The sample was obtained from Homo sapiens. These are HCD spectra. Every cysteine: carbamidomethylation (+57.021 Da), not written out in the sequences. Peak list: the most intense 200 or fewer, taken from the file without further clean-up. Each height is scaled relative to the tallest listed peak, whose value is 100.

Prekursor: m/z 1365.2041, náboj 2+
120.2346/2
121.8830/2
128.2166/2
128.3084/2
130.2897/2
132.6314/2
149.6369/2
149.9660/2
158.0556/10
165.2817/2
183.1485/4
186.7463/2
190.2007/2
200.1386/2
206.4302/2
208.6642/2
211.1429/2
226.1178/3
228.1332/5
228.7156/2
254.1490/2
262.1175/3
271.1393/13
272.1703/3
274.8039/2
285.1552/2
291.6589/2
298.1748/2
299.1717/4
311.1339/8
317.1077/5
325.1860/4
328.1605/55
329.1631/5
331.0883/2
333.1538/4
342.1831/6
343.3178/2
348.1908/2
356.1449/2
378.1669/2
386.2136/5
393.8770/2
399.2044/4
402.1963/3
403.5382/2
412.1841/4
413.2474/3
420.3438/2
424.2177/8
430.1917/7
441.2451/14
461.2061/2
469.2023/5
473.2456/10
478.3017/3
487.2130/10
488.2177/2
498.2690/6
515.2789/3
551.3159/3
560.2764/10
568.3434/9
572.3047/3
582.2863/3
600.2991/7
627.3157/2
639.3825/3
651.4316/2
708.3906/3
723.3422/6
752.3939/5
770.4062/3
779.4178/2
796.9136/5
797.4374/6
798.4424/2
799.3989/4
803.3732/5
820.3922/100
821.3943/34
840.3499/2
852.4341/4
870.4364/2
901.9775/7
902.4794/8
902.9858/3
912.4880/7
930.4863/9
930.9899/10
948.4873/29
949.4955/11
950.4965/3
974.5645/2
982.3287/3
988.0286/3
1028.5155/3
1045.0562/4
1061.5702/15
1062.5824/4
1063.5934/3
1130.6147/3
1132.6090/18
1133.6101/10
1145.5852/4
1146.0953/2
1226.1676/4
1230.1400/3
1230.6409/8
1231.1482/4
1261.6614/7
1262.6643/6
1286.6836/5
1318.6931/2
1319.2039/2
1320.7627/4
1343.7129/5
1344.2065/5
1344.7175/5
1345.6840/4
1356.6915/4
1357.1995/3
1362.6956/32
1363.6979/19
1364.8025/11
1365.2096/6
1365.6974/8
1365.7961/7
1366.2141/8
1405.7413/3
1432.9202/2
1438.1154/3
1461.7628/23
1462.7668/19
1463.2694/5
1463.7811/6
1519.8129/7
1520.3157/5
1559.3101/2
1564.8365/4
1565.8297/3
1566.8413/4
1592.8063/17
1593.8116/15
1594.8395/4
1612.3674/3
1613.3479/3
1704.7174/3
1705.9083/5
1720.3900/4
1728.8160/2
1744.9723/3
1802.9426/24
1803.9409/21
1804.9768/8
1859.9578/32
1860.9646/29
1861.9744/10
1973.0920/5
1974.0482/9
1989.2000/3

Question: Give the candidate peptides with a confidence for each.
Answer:
1. [Carbamyl]-NIGIGGSDLGPLMVTEALKPYSSGGPR [secure, 99%]

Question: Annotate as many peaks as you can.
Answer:
  158.06 b1
  183.15 internal-PL-28
  211.14 internal-PL
  228.13 internal-GIG
  271.14 b2
  272.17 y2
  285.16 internal-GIGG
  311.13 b3-17
  317.11 internal-GGSD
  328.16 b3
  329.16 b3 13C
  342.18 internal-PLM
  386.21 y4
  399.20 internal-GPLM
  413.25 a4
  424.22 b4-17
  441.25 b4
  461.21 internal-MVTE
  473.25 y5
  498.27 b5
  560.28 y6
  723.34 y7
  796.91 y15(2+)
  803.37 y8-17
  820.39 y8
  821.39 y8 13C
  870.44 b9
  901.98 y17(2+)
  902.48 y17(2+) 13C
  902.99 y17(2+) 13C2
  930.49 y18(2+)
  930.99 y18(2+) 13C
  948.49 y9
  949.50 y9 13C
  950.50 y9 13C2
  1061.57 y10
  1062.58 y10 13C
  1063.59 y10 13C2
  1132.61 y11
  1133.61 y11 13C
  1230.14 y25(2+)
  1261.66 y12
  1262.66 y12 13C
  1286.68 y26(2+)
  1345.68 y13-17
  1356.69 p-17(2+)
  1357.20 p-17(2+) 13C
  1362.70 y13
  1363.70 y13 13C
  1461.76 y14
  1462.77 y14 13C
  1463.78 y14 13C2
  1592.81 y15
  1593.81 y15 13C
  1705.91 y16
  1802.94 y17
  1803.94 y17 13C
  1859.96 y18
  1860.96 y18 13C
  1861.97 y18 13C2

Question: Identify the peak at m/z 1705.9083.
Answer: The signal at m/z 1705.9083 corresponds to y16, namely the last 16 residues (LMVTEALKPYSSGGPR), charge 1+.